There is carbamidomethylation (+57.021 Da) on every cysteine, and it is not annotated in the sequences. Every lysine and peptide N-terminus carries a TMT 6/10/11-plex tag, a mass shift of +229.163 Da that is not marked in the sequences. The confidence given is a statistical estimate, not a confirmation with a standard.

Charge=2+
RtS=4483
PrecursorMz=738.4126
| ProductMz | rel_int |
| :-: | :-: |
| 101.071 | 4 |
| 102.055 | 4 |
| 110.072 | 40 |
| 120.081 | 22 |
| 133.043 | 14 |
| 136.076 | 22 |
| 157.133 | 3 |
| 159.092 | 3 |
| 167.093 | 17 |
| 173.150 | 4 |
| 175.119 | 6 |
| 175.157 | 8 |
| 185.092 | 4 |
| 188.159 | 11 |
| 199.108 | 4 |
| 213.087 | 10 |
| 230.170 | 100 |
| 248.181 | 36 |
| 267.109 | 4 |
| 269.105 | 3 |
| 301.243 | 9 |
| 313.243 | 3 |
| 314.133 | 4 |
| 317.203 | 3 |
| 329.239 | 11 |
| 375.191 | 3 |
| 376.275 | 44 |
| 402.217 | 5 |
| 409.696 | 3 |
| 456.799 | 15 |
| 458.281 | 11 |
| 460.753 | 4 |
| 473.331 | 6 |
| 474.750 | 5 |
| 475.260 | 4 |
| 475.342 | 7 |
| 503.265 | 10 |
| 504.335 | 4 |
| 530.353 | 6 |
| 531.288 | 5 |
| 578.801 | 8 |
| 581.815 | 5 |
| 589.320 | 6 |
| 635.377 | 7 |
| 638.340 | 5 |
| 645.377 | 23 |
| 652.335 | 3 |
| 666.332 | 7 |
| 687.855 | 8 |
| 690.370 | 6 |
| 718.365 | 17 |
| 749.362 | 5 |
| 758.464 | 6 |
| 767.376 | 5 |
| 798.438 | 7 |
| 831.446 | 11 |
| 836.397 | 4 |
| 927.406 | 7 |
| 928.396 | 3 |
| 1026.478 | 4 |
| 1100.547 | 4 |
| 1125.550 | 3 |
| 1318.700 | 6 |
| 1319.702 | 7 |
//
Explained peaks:
mz,ion
230.170,intact tag
376.275,y1
645.377,y4
718.365,b4
831.446,b5
329.239,b1
458.281,b2
301.243,a1
758.464,y5
589.320,b3
690.370,a4
1100.547,b8
102.055,E immonium
Best candidate: VEMELPGDK
Confidence: confident, 99%
Other contenders: nothing close
PTMs: only the fixed ones
Monoisotopic mass: 1474.8107 Da
Precursor error: -0.0 ppm
Cleavages seen: 6 of 8
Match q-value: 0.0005
Taxon: Bos taurus
Residues the ladder does not order: P6-D8

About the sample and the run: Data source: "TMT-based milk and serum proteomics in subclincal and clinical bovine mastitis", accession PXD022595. organism=Bos taurus. Naturally occurring bovine mastitis was studied by quantifying milk and serum proteome changes in healthy cows, cows with subclinical mastitis and cows with clinical mastitis. Samples from individual cows were TMT sixplex labelled together with a pooled internal standard and analysed by shotgun LC-MS/MS; these runs are the serum sets. Experimental condition: material: serum. For digestion, trypsin was used. The instrument used was Q Exactive.